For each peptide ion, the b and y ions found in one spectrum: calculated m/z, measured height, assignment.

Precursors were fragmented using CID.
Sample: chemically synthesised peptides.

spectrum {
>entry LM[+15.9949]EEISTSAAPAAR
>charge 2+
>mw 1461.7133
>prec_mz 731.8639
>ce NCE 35
261.127 <7> (b2)
317.193 <2> (y3)
390.169 <5> (b3)
414.246 <100> (y4)
416.220 <1> (y9(2+))
485.283 <47> (y5)
519.212 <20> (b4)
556.320 <33> (y6)
632.296 <31> (b5)
643.352 <36> (y7)
675.322 <5> (y13(2+))
719.328 <7> (b6)
744.400 <27> (y8)
820.376 <7> (b7)
831.432 <80> (y9)
907.408 <6> (b8)
944.516 <23> (y10)
978.445 <11> (b9)
1049.482 <30> (b10)
1073.559 <8> (y11)
1202.601 <23> (y12)
1217.572 <1> (b12)
1288.609 <2> (b13)
}

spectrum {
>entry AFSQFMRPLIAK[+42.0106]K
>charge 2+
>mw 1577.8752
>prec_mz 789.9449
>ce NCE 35
306.145 <2> (b3)
317.218 <28> (y2)
388.255 <39> (y3)
434.203 <2> (b4)
483.237 <2> (b8(2+))
499.813 <2> (y8(2+))
501.340 <13> (y4)
539.779 <4> (b9(2+))
573.347 <10> (y9(2+))
581.272 <5> (b5)
596.321 <4> (b10(2+))
614.424 <3> (y5)
631.839 <4> (b11(2+))
637.376 <12> (y10(2+))
680.892 <64> (y11(2+))
711.476 <53> (y6)
712.312 <10> (b6)
716.892 <21> (b12(2+))
754.426 <11> (y12(2+))
867.577 <24> (y7)
868.413 <70> (b7)
965.466 <1> (b8)
998.618 <29> (y8)
1078.550 <26> (b9)
1145.686 <31> (y9)
1191.634 <100> (b10)
1262.671 <75> (b11)
1273.745 <5> (y10)
1360.777 <13> (y11)
1432.777 <59> (b12)
}

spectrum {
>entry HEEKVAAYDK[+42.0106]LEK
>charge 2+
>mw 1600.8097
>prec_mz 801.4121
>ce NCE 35
267.109 <15> (b2)
276.155 <2> (y2)
347.680 <4> (b6(2+))
383.198 <3> (b7(2+))
389.239 <4> (y3)
396.151 <8> (b3)
454.740 <12> (y7(2+))
524.246 <16> (b4)
539.793 <1> (y9(2+))
559.345 <36> (y4)
603.840 <3> (y10(2+))
607.296 <2> (b10(2+))
623.315 <13> (b5)
663.838 <7> (b11(2+))
668.361 <5> (y11(2+))
674.372 <17> (y5)
694.352 <23> (b6)
728.359 <18> (b12(2+))
732.883 <13> (y12(2+))
765.389 <23> (b7)
837.435 <26> (y6)
908.472 <38> (y7)
928.452 <15> (b8)
979.509 <100> (y8)
1043.479 <30> (b9)
1078.578 <51> (y9)
1206.673 <30> (y10)
1213.585 <7> (b10)
1326.669 <12> (b11)
1335.715 <52> (y11)
1455.711 <7> (b12)
1464.758 <6> (y12)
}

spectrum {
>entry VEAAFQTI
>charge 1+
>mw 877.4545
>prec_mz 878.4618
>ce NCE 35
361.208 <10> (y3)
371.193 <5> (b4)
508.277 <17> (y4)
518.261 <22> (b5)
579.314 <7> (y5)
646.320 <89> (b6)
650.351 <25> (y6)
747.367 <100> (b7)
779.393 <5> (y7)
}

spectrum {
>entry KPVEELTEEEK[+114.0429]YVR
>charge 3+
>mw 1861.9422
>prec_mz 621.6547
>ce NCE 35
175.119 <2> (y1)
226.155 <2> (b2)
274.187 <15> (y2)
325.223 <3> (b3)
340.198 <8> (y4(2+))
399.224 <3> (b7(2+))
404.719 <4> (y5(2+))
437.251 <51> (y3)
454.266 <6> (b4)
463.745 <7> (b8(2+))
469.241 <5> (y6(2+))
528.266 <9> (b9(2+))
533.762 <4> (y7(2+))
583.309 <100> (b5)
592.788 <4> (b10(2+))
640.828 <6> (y9(2+))
679.389 <37> (y4)
696.393 <24> (b6)
705.349 <8> (y10(2+))
713.857 <16> (b11(2+))
769.870 <5> (y11(2+))
795.388 <8> (b12(2+))
797.440 <16> (b7)
808.431 <25> (y5)
819.404 <5> (y12(2+))
844.923 <23> (b13(2+))
867.931 <25> (y13(2+))
926.483 <21> (b8)
937.474 <17> (y6)
1055.526 <10> (b9)
1066.516 <7> (y7)
1167.564 <6> (y8)
1184.568 <8> (b10)
}

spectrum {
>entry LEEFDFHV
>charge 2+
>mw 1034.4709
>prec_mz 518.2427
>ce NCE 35
243.134 <45> (b2)
255.145 <4> (y2)
372.177 <11> (b3)
402.214 <17> (y3)
459.703 <16> (b7(2+))
461.701 <2> (y7(2+))
634.272 <9> (b5)
664.309 <26> (y5)
793.352 <100> (y6)
918.399 <2> (b7)
922.394 <7> (y7)
}

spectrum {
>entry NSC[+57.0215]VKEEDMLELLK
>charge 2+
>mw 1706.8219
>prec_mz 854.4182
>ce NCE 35
260.197 <6> (y2)
362.113 <22> (b3)
373.281 <15> (y3)
461.181 <13> (b4)
481.698 <1> (b8(2+))
502.324 <16> (y4)
547.218 <7> (b9(2+))
589.276 <6> (b5)
603.760 <9> (b10(2+))
615.408 <12> (y5)
624.331 <12> (y10(2+))
668.281 <34> (b11(2+))
673.865 <4> (y11(2+))
718.319 <17> (b6)
724.823 <13> (b12(2+))
746.448 <78> (y6)
753.881 <55> (y12(2+))
781.365 <5> (b13(2+))
797.397 <34> (y13(2+))
847.361 <7> (b7)
861.475 <13> (y7)
962.388 <46> (b8)
990.518 <45> (y8)
1093.429 <16> (b9)
1119.560 <100> (y9)
1206.513 <12> (b10)
1247.655 <93> (y10)
1335.556 <27> (b11)
1346.724 <29> (y11)
1448.640 <22> (b12)
1506.754 <5> (y12)
1561.724 <16> (b13)
}

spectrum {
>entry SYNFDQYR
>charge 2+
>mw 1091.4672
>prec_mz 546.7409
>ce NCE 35
175.119 <2> (y1)
251.103 <19> (b2)
338.182 <11> (y2)
365.146 <8> (b3)
421.693 <16> (y6(2+))
466.241 <8> (y3)
503.225 <5> (y7(2+))
512.214 <14> (b4)
581.268 <34> (y4)
627.241 <5> (b5)
728.336 <37> (y5)
755.299 <6> (b6)
842.379 <100> (y6)
918.363 <4> (b7)
}